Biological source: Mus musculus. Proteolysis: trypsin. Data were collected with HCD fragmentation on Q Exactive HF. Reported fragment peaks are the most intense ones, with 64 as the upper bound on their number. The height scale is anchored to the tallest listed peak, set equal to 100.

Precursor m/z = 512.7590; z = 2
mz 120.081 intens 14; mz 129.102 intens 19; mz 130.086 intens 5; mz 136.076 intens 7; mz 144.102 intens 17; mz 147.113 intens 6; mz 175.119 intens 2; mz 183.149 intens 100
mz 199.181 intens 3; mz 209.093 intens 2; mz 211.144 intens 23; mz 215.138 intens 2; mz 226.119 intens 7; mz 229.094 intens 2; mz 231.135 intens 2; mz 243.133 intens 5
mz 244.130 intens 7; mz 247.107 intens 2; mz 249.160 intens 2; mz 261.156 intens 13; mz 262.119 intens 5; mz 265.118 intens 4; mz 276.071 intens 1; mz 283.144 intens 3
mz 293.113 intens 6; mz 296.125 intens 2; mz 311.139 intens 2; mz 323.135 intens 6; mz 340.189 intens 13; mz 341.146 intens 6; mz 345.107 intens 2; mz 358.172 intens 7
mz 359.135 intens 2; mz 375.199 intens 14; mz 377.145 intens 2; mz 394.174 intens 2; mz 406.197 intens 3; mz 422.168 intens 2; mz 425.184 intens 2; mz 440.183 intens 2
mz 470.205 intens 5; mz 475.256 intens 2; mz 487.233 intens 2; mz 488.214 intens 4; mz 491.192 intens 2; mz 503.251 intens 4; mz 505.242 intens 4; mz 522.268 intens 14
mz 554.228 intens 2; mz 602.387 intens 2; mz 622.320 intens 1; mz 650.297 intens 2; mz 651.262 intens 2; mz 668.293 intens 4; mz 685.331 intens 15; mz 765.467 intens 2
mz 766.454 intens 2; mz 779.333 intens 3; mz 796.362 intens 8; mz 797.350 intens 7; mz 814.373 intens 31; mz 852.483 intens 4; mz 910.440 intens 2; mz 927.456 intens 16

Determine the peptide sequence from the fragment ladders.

Neutral mass 1023.503 Da (precursor m/z 512.7590, 2+).

Reading from the C-terminal end, the y series starts at water plus a proton (19.018):
y1 147.113: +128.095 = K
y2 261.156: +114.043 = N
y3 375.199: +114.043 = N
y4 522.268: +147.069 = F
y5 685.331: +163.063 = Y
y6 814.373: +129.042 = E
y7 927.456: +113.083 = L/I
How far from the last y ion to MH+? 97.05 = P

Starting from a proton (1.007), the b series reads from the N-terminus:
b2 211.144: +210.137 = tentatively L/I + P, order unknown
b3 340.189: +129.045 = E
b4 503.251: +163.062 = Y

The matching peptide is PIEYFNNK; 1023.503 Da is its calculated mass. The masses do not tell L from I, so that choice is not read from the ladders.

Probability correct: 0.99
Fragment annotation:
  120.08 imm(F)
  129.10 y1-H2O+
  130.09 y1-NH3+
  136.08 imm(Y)
  147.11 y1+
  183.15 a2+
  211.14 b2+
  215.14 int. IE-CO
  229.09 int. NN
  243.13 int. IE
  244.13 y2-NH3+
  261.16 y2+
  262.12 int. FN
  265.12 int. EY-CO
  283.14 int. YF-CO
  293.11 int. EY
  311.14 int. YF
  340.19 b3+
  358.17 y3-NH3+
  375.20 y3+
  406.20 int. IEY
  422.17 int. EYF-H2O
  425.18 int. YFN
  440.18 int. EYF
  475.26 a4+
  503.25 b4+
  505.24 y4-NH3+
  522.27 y4+
  554.23 int. EYFN
  685.33 y5+
  796.36 y6-H2O+
  797.35 y6-NH3+
  814.37 y6+
  910.44 y7-NH3+
  927.46 y7+